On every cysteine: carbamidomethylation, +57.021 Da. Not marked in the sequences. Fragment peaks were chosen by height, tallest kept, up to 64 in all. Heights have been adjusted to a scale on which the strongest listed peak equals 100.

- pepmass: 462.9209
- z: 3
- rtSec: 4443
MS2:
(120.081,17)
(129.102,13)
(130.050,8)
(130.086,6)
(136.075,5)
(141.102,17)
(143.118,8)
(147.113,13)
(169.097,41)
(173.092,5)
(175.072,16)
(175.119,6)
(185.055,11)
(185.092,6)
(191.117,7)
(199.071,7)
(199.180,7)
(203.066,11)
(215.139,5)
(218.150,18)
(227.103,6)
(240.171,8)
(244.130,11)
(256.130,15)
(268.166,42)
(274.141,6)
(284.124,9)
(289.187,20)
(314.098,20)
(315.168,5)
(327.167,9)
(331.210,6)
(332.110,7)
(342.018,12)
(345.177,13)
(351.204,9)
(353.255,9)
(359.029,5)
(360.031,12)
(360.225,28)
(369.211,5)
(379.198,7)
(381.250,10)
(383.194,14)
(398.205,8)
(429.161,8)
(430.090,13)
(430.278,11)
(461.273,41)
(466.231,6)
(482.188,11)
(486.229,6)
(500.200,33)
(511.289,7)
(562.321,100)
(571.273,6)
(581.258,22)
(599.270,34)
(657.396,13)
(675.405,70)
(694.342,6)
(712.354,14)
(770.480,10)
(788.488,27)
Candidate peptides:
  DSEPAVILTTAAAK, 99%
Modifications: none
Calculated monoisotopic mass: 1385.7402 Da
Precursor mass error: +0.5 ppm
Intensity explained: 76%
Backbone bonds with an ion: 12 of 13
Organism: Mycobacterium tuberculosis
Residues whose order the peaks leave open: D1-S2
Explained peaks: {"129.102": "y1-18", "130.086": "y1-17", "141.102": "int(PA-28)", "147.113": "y1", "169.097": "int(PA)", "173.092": "int(TA)", "175.072": "a2", "185.055": "b2-18", "203.066": "b2", "215.139": "int(LT)", "218.150": "y2", "227.103": "int(EP)", "244.130": "int(TAA)", "256.130": "int(TTA-18)", "268.166": "int(PAV)", "274.141": "int(TTA)", "289.187": "y3", "314.098": "b3-18", "315.168": "int(TAAA)", "332.110": "b3", "345.177": "int(TTAA)", "360.225": "y4", "381.250": "int(PAVI)", "429.161": "b4", "461.273": "y5", "482.188": "b5-18", "500.200": "b5", "562.321": "y6", "571.273": "a6", "581.258": "b6-18", "599.270": "b6", "657.396": "y7-18", "675.405": "y7", "694.342": "b7-18", "712.354": "b7", "770.480": "y8-18", "788.488": "y8"}

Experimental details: Organism(s): Mycobacterium tuberculosis H37Rv. Proteins were digested with trypsin. The peptides were measured on Orbitrap Eclipse.